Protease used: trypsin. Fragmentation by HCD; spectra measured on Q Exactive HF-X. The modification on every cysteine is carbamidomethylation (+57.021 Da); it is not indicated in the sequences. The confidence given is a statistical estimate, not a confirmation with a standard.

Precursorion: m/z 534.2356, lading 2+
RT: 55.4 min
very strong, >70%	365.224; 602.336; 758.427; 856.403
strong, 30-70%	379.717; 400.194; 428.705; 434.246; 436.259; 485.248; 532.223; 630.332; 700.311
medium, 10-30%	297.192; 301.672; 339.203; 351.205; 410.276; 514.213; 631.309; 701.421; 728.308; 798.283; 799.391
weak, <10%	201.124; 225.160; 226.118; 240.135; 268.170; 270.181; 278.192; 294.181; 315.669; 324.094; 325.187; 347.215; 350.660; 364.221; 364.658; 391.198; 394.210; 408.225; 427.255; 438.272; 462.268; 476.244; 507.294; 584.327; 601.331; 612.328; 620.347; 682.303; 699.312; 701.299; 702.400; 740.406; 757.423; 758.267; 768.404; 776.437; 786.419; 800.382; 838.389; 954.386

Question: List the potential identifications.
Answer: LGVS[Phospho]VS[Phospho]PSR[Label:13C(6)] - confident, 99%

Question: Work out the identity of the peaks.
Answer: 365.224 y3; 856.403 y8-H3PO4; 700.311 y6-H3PO4; 428.705 y8-H3PO4 2+; 434.246 y4-H3PO4; 532.223 y4; 400.194 y7-H3PO4 2+; 485.248 precursor-H3PO4 2+; 339.203 b4-H3PO4; 799.391 y7-H3PO4; 798.283 y6; 514.213 y4-H2O; 268.170 y2; 350.660 y6-H3PO4 2+; 438.272 b5-H3PO4; 954.386 y8; 270.181 b3; 347.215 y3-H2O; 324.094 int(GVS[Phospho])

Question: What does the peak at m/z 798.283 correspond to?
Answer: The peak at m/z 798.283 comes from y6, that is, the last 6 residues (SVSPSR), charge 1+.

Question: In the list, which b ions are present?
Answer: b3.